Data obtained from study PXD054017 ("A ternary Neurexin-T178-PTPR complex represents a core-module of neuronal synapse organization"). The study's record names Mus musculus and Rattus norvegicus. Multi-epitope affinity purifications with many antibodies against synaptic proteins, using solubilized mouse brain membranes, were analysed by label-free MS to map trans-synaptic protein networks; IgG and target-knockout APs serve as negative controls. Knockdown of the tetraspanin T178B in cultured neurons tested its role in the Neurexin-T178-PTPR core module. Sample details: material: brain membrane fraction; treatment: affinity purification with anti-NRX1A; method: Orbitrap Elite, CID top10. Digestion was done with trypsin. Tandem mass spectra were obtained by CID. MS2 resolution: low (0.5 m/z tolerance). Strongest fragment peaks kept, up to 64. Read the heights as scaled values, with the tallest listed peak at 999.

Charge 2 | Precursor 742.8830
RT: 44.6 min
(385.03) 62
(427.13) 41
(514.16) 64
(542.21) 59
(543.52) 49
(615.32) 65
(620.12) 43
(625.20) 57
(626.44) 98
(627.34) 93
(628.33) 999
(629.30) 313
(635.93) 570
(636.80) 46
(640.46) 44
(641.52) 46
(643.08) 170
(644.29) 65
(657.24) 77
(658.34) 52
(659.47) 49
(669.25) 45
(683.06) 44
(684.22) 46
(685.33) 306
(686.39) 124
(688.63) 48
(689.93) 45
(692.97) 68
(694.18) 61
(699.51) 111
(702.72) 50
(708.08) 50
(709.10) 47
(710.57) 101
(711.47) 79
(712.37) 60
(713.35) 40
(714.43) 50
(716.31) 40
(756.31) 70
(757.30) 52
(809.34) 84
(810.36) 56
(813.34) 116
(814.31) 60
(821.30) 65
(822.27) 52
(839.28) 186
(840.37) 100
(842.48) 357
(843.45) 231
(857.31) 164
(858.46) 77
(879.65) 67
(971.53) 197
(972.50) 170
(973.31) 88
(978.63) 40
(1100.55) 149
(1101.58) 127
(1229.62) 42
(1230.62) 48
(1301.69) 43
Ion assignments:
ion	m/z
y6	628.33
y8 +LT	842.48
y9 +E	971.53
y10 +E	1100.55
y11 +E	1229.62
y13(2+) +PA	699.51
b4	385.03
b5 +E	514.16
b6 +E	643.08
b7 +L	756.31
b8 +T	857.31
b6-H2O	625.20
b8-H2O	839.28
y6 isotope	629.30
b8-H2O isotope	840.37
y8 isotope	843.45
b8 isotope	858.46
y10 isotope	1101.58
Possible identities:
  SPAEEELTPSAVVR (50%)
  SPAEEEITPSAVVR (50%)
Mass alone cannot separate the I and L versions.
Measured neutral mass: 1483.751 Da